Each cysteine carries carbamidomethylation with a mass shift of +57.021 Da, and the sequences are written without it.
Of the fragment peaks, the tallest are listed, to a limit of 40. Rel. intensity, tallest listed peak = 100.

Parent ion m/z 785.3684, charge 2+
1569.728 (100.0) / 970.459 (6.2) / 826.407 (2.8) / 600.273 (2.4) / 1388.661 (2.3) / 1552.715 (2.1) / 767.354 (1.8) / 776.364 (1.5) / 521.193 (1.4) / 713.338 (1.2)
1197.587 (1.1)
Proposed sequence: AQDADVGSNSISSYR
Match confidence: 60%
Marked peaks: y7+ (826.407); y9+ (970.459); b6+ (600.273); precursor-H2O++ (776.364)

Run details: This one is from Mus musculus. Sample details: material: kidney. For digestion, trypsin was used. Data acquired on timsTOF Pro. The peak lists were processed by MaxQuant, which moves fragments of known charge to their 1+ m/z.